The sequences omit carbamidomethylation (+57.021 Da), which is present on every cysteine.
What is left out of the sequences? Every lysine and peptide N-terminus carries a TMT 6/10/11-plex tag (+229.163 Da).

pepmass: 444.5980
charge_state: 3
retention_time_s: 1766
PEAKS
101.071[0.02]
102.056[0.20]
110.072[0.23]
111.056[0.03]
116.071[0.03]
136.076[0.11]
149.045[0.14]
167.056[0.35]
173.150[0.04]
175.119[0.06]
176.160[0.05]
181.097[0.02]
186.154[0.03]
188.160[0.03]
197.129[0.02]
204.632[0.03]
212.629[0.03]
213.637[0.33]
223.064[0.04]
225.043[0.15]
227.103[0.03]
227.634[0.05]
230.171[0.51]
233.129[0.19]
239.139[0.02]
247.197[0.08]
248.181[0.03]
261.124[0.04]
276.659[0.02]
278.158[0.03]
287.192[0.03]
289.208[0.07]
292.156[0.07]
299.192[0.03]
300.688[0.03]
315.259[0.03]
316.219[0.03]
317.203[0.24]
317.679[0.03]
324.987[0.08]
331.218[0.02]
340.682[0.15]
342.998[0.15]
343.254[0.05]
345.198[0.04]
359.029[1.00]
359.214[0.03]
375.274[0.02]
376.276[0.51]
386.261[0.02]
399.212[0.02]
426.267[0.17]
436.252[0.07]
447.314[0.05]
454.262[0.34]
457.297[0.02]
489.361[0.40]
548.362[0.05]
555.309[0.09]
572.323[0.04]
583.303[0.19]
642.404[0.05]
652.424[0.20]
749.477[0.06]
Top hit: SHEPYLK, firm, 99%
PTMs: only the fixed ones | Elemental formula: C56[13C]8H100N12[15N]2O16 | Error: +5.3 ppm | Share of listed intensity explained: 53% | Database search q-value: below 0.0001 | Protein match: Hormone-sensitive lipase (Lipe, P54310) | Species: Mus musculus | Precursor neutral mass: 1330.772 Da
Fragment annotation:
tag ion 230.171
y1+ 376.276
y2+ 489.361
b2+ 454.262
b1+ 317.203
H immonium 110.072
y3+ 652.424
E immonium 102.056
b3+ 583.303
PY-CO internal 233.129
a2+ 426.267
b4++ 340.682
Y immonium 136.076
a3+ 555.309
b2-H2O+ 436.252
a1+ 289.208
b3++ 292.156
y4+ 749.477
b2++ 227.634
PY internal 261.124
EP internal 227.103

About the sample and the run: The sample is from Mus musculus. Experimental condition: material: skeletal muscle. Peptides were generated by digestion with trypsin. The instrument was Q Exactive HF.